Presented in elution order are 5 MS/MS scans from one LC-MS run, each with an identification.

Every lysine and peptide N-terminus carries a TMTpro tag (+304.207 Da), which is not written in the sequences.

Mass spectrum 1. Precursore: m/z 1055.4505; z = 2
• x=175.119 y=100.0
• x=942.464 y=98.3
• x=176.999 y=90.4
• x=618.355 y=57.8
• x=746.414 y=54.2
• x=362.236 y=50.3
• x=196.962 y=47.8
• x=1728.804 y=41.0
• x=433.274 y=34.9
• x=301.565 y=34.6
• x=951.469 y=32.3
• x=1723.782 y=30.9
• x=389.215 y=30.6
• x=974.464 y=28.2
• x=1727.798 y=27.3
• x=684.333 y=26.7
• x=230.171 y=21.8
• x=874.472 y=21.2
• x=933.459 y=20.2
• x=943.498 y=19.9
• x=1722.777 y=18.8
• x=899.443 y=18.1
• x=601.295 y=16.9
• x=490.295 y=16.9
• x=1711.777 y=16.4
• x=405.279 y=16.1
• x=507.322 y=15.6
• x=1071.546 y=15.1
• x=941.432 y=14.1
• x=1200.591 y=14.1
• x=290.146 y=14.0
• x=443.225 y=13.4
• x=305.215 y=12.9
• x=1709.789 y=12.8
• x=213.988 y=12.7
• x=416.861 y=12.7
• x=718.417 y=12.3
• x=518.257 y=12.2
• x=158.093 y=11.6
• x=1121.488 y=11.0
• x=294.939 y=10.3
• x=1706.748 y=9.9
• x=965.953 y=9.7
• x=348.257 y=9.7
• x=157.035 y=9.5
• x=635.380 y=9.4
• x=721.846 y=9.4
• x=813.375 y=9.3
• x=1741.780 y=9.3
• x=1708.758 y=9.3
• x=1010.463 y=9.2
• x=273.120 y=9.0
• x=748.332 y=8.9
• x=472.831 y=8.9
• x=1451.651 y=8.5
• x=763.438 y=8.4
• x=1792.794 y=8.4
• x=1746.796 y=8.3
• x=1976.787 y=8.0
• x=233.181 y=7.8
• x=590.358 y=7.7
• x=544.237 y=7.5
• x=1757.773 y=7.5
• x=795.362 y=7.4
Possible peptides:
  GAGQQQS[Phospho]QEM[Oxidation]M[Oxidation]EVDR, probability 99%
Modifications: phosphorylation on S7, oxidation on M10 and oxidation on M11
Elemental formula: C73[13C]7H134N23[15N]2O35PS2
Cleavages seen: 10 of 14
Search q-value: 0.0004
Explained peaks:
• x=175.119 y=100.0 <y1+>
• x=942.464 y=98.3 <?>
• x=176.999 y=90.4 <?>
• x=618.355 y=57.8 <b4+>
• x=746.414 y=54.2 <b5+>
• x=362.236 y=50.3 <b1+>
• x=196.962 y=47.8 <?>
• x=1728.804 y=41.0 <?>
• x=433.274 y=34.9 <b2+>
• x=301.565 y=34.6 <?>
• x=951.469 y=32.3 <?>
• x=1723.782 y=30.9 <b13-H3PO4+ M+1>
• x=389.215 y=30.6 <y3+>
• x=974.464 y=28.2 <?>
• x=1727.798 y=27.3 <?>
• x=684.333 y=26.7 <?>
• x=230.171 y=21.8 <?>
• x=874.472 y=21.2 <b6+>
• x=933.459 y=20.2 <?>
• x=943.498 y=19.9 <b7-H3PO4+>
• x=1722.777 y=18.8 <b13-H3PO4+>
• x=899.443 y=18.1 <?>
• x=601.295 y=16.9 <y5-CH4SO+>
• x=490.295 y=16.9 <b3+>
• x=1711.777 y=16.4 <?>
• x=405.279 y=16.1 <a2+>
• x=507.322 y=15.6 <?>
• x=1071.546 y=15.1 <b8-H3PO4+>
• x=941.432 y=14.1 <?>
• x=1200.591 y=14.1 <b9-H3PO4+>
• x=290.146 y=14.0 <y2+>
• x=443.225 y=13.4 <?>
• x=305.215 y=12.9 <cleaved tag>
• x=1709.789 y=12.8 <?>
• x=213.988 y=12.7 <?>
• x=416.861 y=12.7 <?>
• x=718.417 y=12.3 <a5+>
• x=518.257 y=12.2 <y4+>
• x=158.093 y=11.6 <y1-NH3+>
• x=1121.488 y=11.0 <?>
• x=294.939 y=10.3 <?>
• x=1706.748 y=9.9 <?>
• x=965.953 y=9.7 <?>
• x=348.257 y=9.7 <?>
• x=157.035 y=9.5 <?>
• x=635.380 y=9.4 <?>
• x=721.846 y=9.4 <?>
• x=813.375 y=9.3 <?>
• x=1741.780 y=9.3 <?>
• x=1708.758 y=9.3 <?>
• x=1010.463 y=9.2 <?>
• x=273.120 y=9.0 <y2-NH3+>
• x=748.332 y=8.9 <y6-CH4SO+>
• x=472.831 y=8.9 <?>
• x=1451.651 y=8.5 <?>
• x=763.438 y=8.4 <?>
• x=1792.794 y=8.4 <?>
• x=1746.796 y=8.3 <?>
• x=1976.787 y=8.0 <?>
• x=233.181 y=7.8 <?>
• x=590.358 y=7.7 <a4+>
• x=544.237 y=7.5 <?>
• x=1757.773 y=7.5 <?>
• x=795.362 y=7.4 <?>

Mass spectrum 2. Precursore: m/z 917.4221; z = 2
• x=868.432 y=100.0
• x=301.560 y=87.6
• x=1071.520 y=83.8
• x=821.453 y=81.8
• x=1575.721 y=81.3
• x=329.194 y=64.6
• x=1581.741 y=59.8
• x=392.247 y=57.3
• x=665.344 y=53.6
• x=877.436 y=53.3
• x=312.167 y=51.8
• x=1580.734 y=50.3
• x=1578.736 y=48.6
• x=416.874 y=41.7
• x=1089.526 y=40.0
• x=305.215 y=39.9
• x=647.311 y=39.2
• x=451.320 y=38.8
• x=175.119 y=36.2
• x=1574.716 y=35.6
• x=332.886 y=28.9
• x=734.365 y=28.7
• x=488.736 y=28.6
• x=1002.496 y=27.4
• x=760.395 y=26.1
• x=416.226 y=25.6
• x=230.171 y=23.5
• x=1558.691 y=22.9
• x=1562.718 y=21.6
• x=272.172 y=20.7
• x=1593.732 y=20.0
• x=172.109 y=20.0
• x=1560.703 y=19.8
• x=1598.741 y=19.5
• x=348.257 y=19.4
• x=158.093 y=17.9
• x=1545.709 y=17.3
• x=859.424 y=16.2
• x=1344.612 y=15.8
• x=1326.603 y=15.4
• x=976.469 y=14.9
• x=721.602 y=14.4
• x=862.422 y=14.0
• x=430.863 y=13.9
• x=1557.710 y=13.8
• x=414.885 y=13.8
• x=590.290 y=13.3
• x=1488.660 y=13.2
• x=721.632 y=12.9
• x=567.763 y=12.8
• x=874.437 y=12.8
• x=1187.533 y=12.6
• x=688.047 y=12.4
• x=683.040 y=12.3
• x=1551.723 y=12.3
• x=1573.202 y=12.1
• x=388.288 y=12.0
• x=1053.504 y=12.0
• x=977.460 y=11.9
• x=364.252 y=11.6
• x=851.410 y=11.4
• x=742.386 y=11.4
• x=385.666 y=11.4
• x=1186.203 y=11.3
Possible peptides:
  STGDS[Phospho]QNLGSSSPGR, probability 99%
Modifications: phosphorylation on S5
Elemental formula: C63[13C]7H118N21[15N]2O32P
Cleavages seen: 10 of 14
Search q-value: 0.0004
Explained peaks:
• x=868.432 y=100.0 <p-H3PO4++>
• x=301.560 y=87.6 <?>
• x=1071.520 y=83.8 <y11-H3PO4+>
• x=821.453 y=81.8 <?>
• x=1575.721 y=81.3 <?>
• x=329.194 y=64.6 <y3+>
• x=1581.741 y=59.8 <?>
• x=392.247 y=57.3 <b1+>
• x=665.344 y=53.6 <b4+>
• x=877.436 y=53.3 <?>
• x=312.167 y=51.8 <y3-NH3+>
• x=1580.734 y=50.3 <?>
• x=1578.736 y=48.6 <?>
• x=416.874 y=41.7 <?>
• x=1089.526 y=40.0 <?>
• x=305.215 y=39.9 <cleaved tag>
• x=647.311 y=39.2 <y7+>
• x=451.320 y=38.8 <?>
• x=175.119 y=36.2 <y1+>
• x=1574.716 y=35.6 <?>
• x=332.886 y=28.9 <?>
• x=734.365 y=28.7 <b5-H3PO4+>
• x=488.736 y=28.6 <?>
• x=1002.496 y=27.4 <y10+>
• x=760.395 y=26.1 <y8+>
• x=416.226 y=25.6 <y4+>
• x=230.171 y=23.5 <?>
• x=1558.691 y=22.9 <?>
• x=1562.718 y=21.6 <?>
• x=272.172 y=20.7 <?>
• x=1593.732 y=20.0 <?>
• x=172.109 y=20.0 <?>
• x=1560.703 y=19.8 <?>
• x=1598.741 y=19.5 <?>
• x=348.257 y=19.4 <?>
• x=158.093 y=17.9 <y1-NH3+>
• x=1545.709 y=17.3 <?>
• x=859.424 y=16.2 <?>
• x=1344.612 y=15.8 <y14-H3PO4+>
• x=1326.603 y=15.4 <?>
• x=976.469 y=14.9 <b7-H3PO4+>
• x=721.602 y=14.4 <?>
• x=862.422 y=14.0 <b6-H3PO4+>
• x=430.863 y=13.9 <?>
• x=1557.710 y=13.8 <?>
• x=414.885 y=13.8 <?>
• x=590.290 y=13.3 <y6+>
• x=1488.660 y=13.2 <?>
• x=721.632 y=12.9 <?>
• x=567.763 y=12.8 <?>
• x=874.437 y=12.8 <y9+>
• x=1187.533 y=12.6 <b8+>
• x=688.047 y=12.4 <?>
• x=683.040 y=12.3 <?>
• x=1551.723 y=12.3 <?>
• x=1573.202 y=12.1 <?>
• x=388.288 y=12.0 <?>
• x=1053.504 y=12.0 <?>
• x=977.460 y=11.9 <?>
• x=364.252 y=11.6 <a1+>
• x=851.410 y=11.4 <?>
• x=742.386 y=11.4 <y8-H2O+>
• x=385.666 y=11.4 <?>
• x=1186.203 y=11.3 <?>

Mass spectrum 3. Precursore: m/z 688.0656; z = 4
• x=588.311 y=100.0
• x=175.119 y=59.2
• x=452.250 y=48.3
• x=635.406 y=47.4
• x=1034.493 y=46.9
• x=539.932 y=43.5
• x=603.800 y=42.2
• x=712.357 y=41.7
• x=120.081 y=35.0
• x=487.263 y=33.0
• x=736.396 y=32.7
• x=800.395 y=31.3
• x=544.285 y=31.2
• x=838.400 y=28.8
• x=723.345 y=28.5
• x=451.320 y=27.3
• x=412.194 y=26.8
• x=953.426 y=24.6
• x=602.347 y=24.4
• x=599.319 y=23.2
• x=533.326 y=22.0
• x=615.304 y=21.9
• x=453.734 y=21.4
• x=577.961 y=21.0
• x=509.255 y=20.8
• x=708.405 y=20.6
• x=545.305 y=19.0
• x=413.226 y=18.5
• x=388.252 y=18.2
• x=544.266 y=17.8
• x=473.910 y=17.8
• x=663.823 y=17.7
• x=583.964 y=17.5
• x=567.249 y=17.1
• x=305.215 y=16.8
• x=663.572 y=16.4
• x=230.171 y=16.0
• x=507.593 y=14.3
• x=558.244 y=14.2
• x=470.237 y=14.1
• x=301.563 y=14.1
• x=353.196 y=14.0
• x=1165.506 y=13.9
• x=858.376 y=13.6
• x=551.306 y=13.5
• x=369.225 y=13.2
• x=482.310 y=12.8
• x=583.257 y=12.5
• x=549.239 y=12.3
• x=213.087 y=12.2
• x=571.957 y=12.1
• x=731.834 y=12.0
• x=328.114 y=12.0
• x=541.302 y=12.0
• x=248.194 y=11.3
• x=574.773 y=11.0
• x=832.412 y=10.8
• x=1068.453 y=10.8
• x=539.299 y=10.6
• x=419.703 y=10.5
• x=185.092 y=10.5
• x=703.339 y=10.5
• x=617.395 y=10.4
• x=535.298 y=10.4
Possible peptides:
  ERDSGLEDGRES[Phospho]PSFDTPSQR, probability 90%
Modifications: phosphorylation on S12
Elemental formula: C103[13C]7H175N32[15N]2O46P
Cleavages seen: 8 of 20
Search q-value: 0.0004
Explained peaks:
• x=588.311 y=100.0 <y5+>
• x=175.119 y=59.2 <y1+>
• x=452.250 y=48.3 <?>
• x=635.406 y=47.4 <?>
• x=1034.493 y=46.9 <y9+>
• x=539.932 y=43.5 <?>
• x=603.800 y=42.2 <b8++>
• x=712.357 y=41.7 <?>
• x=120.081 y=35.0 <immonium F>
• x=487.263 y=33.0 <y4+>
• x=736.396 y=32.7 <?>
• x=800.395 y=31.3 <?>
• x=544.285 y=31.2 <?>
• x=838.400 y=28.8 <?>
• x=723.345 y=28.5 <y13-H3PO4++>
• x=451.320 y=27.3 <?>
• x=412.194 y=26.8 <?>
• x=953.426 y=24.6 <?>
• x=602.347 y=24.4 <?>
• x=599.319 y=23.2 <?>
• x=533.326 y=22.0 <?>
• x=615.304 y=21.9 <?>
• x=453.734 y=21.4 <?>
• x=577.961 y=21.0 <?>
• x=509.255 y=20.8 <?>
• x=708.405 y=20.6 <?>
• x=545.305 y=19.0 <?>
• x=413.226 y=18.5 <?>
• x=388.252 y=18.2 <?>
• x=544.266 y=17.8 <?>
• x=473.910 y=17.8 <b10+++>
• x=663.823 y=17.7 <p-H3PO4++++ M+1>
• x=583.964 y=17.5 <?>
• x=567.249 y=17.1 <?>
• x=305.215 y=16.8 <cleaved tag>
• x=663.572 y=16.4 <p-H3PO4++++>
• x=230.171 y=16.0 <?>
• x=507.593 y=14.3 <?>
• x=558.244 y=14.2 <?>
• x=470.237 y=14.1 <y4-NH3+>
• x=301.563 y=14.1 <?>
• x=353.196 y=14.0 <b3++>
• x=1165.506 y=13.9 <?>
• x=858.376 y=13.6 <b12++>
• x=551.306 y=13.5 <?>
• x=369.225 y=13.2 <?>
• x=482.310 y=12.8 <?>
• x=583.257 y=12.5 <?>
• x=549.239 y=12.3 <?>
• x=213.087 y=12.2 <?>
• x=571.957 y=12.1 <?>
• x=731.834 y=12.0 <?>
• x=328.114 y=12.0 <?>
• x=541.302 y=12.0 <?>
• x=248.194 y=11.3 <?>
• x=574.773 y=11.0 <?>
• x=832.412 y=10.8 <b5-NH3+>
• x=1068.453 y=10.8 <?>
• x=539.299 y=10.6 <?>
• x=419.703 y=10.5 <?>
• x=185.092 y=10.5 <?>
• x=703.339 y=10.5 <y6+>
• x=617.395 y=10.4 <?>
• x=535.298 y=10.4 <?>

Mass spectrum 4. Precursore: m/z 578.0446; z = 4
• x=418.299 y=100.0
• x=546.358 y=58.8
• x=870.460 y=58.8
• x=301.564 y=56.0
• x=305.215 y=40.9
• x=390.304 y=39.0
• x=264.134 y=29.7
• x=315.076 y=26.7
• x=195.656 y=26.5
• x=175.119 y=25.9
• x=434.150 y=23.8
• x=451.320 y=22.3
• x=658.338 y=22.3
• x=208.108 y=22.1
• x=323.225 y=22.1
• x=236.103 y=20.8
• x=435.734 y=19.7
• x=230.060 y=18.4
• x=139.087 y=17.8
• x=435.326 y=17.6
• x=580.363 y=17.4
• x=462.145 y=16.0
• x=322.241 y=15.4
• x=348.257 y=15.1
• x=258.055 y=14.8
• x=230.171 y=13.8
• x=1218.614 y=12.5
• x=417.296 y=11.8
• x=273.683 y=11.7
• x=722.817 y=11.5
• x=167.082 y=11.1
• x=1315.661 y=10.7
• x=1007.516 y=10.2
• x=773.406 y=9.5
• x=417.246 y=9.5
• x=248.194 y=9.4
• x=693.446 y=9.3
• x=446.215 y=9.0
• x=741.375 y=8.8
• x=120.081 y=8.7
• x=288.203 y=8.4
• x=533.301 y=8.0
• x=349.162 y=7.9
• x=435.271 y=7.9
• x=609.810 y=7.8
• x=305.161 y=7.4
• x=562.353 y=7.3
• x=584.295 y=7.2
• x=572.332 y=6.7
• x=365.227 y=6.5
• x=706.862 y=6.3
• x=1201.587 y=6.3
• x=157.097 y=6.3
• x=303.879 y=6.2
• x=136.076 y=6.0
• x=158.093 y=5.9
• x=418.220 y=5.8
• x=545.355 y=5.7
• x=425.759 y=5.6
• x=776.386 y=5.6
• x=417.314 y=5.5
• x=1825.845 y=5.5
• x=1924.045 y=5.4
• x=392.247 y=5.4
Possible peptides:
  IQPSS[Phospho]PPPNHPSNHLFR, probability 95%
Modifications: phosphorylation on S5
Elemental formula: C94[13C]7H155N28[15N]2O30P
Cleavages seen: 11 of 16
Explained peaks:
• x=418.299 y=100.0 <b1+>
• x=546.358 y=58.8 <b2+>
• x=870.460 y=58.8 <y7+>
• x=301.564 y=56.0 <?>
• x=305.215 y=40.9 <cleaved tag>
• x=390.304 y=39.0 <a1+>
• x=264.134 y=29.7 <?>
• x=315.076 y=26.7 <?>
• x=195.656 y=26.5 <?>
• x=175.119 y=25.9 <y1+>
• x=434.150 y=23.8 <?>
• x=451.320 y=22.3 <?>
• x=658.338 y=22.3 <y11++>
• x=208.108 y=22.1 <?>
• x=323.225 y=22.1 <?>
• x=236.103 y=20.8 <?>
• x=435.734 y=19.7 <y7++>
• x=230.060 y=18.4 <?>
• x=139.087 y=17.8 <?>
• x=435.326 y=17.6 <?>
• x=580.363 y=17.4 <?>
• x=462.145 y=16.0 <?>
• x=322.241 y=15.4 <?>
• x=348.257 y=15.1 <?>
• x=258.055 y=14.8 <?>
• x=230.171 y=13.8 <?>
• x=1218.614 y=12.5 <y10+>
• x=417.296 y=11.8 <?>
• x=273.683 y=11.7 <?>
• x=722.817 y=11.5 <?>
• x=167.082 y=11.1 <?>
• x=1315.661 y=10.7 <y11+>
• x=1007.516 y=10.2 <y8+>
• x=773.406 y=9.5 <y6+>
• x=417.246 y=9.5 <?>
• x=248.194 y=9.4 <?>
• x=693.446 y=9.3 <?>
• x=446.215 y=9.0 <int(PPNH)>
• x=741.375 y=8.8 <y13-H3PO4++>
• x=120.081 y=8.7 <immonium F>
• x=288.203 y=8.4 <?>
• x=533.301 y=8.0 <?>
• x=349.162 y=7.9 <int(PNH)>
• x=435.271 y=7.9 <y3+>
• x=609.810 y=7.8 <y10++>
• x=305.161 y=7.4 <y2-NH3+>
• x=562.353 y=7.3 <?>
• x=584.295 y=7.2 <?>
• x=572.332 y=6.7 <y4+>
• x=365.227 y=6.5 <?>
• x=706.862 y=6.3 <y12++>
• x=1201.587 y=6.3 <y10-NH3+>
• x=157.097 y=6.3 <?>
• x=303.879 y=6.2 <?>
• x=136.076 y=6.0 <?>
• x=158.093 y=5.9 <y1-NH3+>
• x=418.220 y=5.8 <?>
• x=545.355 y=5.7 <?>
• x=425.759 y=5.6 <?>
• x=776.386 y=5.6 <?>
• x=417.314 y=5.5 <?>
• x=1825.845 y=5.5 <?>
• x=1924.045 y=5.4 <?>
• x=392.247 y=5.4 <?>

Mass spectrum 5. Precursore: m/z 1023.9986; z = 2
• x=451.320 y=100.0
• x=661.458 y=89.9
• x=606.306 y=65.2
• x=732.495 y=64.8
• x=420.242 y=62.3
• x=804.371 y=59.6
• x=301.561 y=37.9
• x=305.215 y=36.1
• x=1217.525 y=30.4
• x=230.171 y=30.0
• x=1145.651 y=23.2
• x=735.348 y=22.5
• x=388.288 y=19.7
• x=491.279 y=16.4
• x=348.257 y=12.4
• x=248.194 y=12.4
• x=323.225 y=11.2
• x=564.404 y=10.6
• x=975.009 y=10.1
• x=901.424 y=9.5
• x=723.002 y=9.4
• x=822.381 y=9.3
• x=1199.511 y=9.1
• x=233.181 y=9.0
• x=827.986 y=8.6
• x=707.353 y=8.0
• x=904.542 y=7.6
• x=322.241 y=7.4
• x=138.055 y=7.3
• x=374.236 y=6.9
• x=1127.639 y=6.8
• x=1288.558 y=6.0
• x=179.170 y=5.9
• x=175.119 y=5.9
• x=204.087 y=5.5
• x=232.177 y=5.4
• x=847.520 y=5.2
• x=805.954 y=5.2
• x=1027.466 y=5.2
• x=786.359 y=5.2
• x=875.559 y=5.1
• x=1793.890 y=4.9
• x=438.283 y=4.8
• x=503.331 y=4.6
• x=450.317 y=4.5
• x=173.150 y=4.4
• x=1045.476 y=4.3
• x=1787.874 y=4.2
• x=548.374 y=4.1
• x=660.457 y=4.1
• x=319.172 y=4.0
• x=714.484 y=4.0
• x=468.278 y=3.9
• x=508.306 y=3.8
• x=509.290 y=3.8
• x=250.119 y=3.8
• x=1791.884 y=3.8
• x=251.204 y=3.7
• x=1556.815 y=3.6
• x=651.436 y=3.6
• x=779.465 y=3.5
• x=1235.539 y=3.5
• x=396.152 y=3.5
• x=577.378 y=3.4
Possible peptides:
  DADES[Phospho]PGSGDAPLK, probability 95%
  DADESPGS[Phospho]GDAPLK, probability 5%
Modifications: phosphorylation on S5
Elemental formula: C71[13C]14H138N17[15N]4O34P
Cleavages seen: 11 of 13
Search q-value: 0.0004
Explained peaks (best match):
• x=451.320 y=100.0 <y1+>
• x=661.458 y=89.9 <y3+>
• x=606.306 y=65.2 <b3+>
• x=732.495 y=64.8 <y4+>
• x=420.242 y=62.3 <b1+>
• x=804.371 y=59.6 <b5-H3PO4+>
• x=301.561 y=37.9 <?>
• x=305.215 y=36.1 <cleaved tag>
• x=1217.525 y=30.4 <b10-H3PO4+>
• x=230.171 y=30.0 <?>
• x=1145.651 y=23.2 <y9+>
• x=735.348 y=22.5 <b4+>
• x=388.288 y=19.7 <?>
• x=491.279 y=16.4 <b2+>
• x=348.257 y=12.4 <?>
• x=248.194 y=12.4 <?>
• x=323.225 y=11.2 <?>
• x=564.404 y=10.6 <y2+>
• x=975.009 y=10.1 <p-H3PO4++>
• x=901.424 y=9.5 <b6-H3PO4+>
• x=723.002 y=9.4 <?>
• x=822.381 y=9.3 <?>
• x=1199.511 y=9.1 <?>
• x=233.181 y=9.0 <?>
• x=827.986 y=8.6 <?>
• x=707.353 y=8.0 <a4+>
• x=904.542 y=7.6 <y6+>
• x=322.241 y=7.4 <?>
• x=138.055 y=7.3 <?>
• x=374.236 y=6.9 <?>
• x=1127.639 y=6.8 <y9-H2O+>
• x=1288.558 y=6.0 <b11-H3PO4+>
• x=179.170 y=5.9 <?>
• x=175.119 y=5.9 <?>
• x=204.087 y=5.5 <?>
• x=232.177 y=5.4 <?>
• x=847.520 y=5.2 <y5+>
• x=805.954 y=5.2 <?>
• x=1027.466 y=5.2 <?>
• x=786.359 y=5.2 <?>
• x=875.559 y=5.1 <?>
• x=1793.890 y=4.9 <?>
• x=438.283 y=4.8 <?>
• x=503.331 y=4.6 <?>
• x=450.317 y=4.5 <?>
• x=173.150 y=4.4 <?>
• x=1045.476 y=4.3 <b8-H3PO4+>
• x=1787.874 y=4.2 <?>
• x=548.374 y=4.1 <?>
• x=660.457 y=4.1 <?>
• x=319.172 y=4.0 <?>
• x=714.484 y=4.0 <y4-H2O+>
• x=468.278 y=3.9 <?>
• x=508.306 y=3.8 <?>
• x=509.290 y=3.8 <?>
• x=250.119 y=3.8 <?>
• x=1791.884 y=3.8 <?>
• x=251.204 y=3.7 <?>
• x=1556.815 y=3.6 <?>
• x=651.436 y=3.6 <?>
• x=779.465 y=3.5 <?>
• x=1235.539 y=3.5 <?>
• x=396.152 y=3.5 <?>
• x=577.378 y=3.4 <?>

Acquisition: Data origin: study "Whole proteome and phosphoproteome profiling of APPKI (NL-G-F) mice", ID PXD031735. Derived from Mus musculus. Experimental condition: material: brain. The peptides result from digestion with trypsin. Mass spectrometer: Q Exactive HF. Fragmentation method: HCD.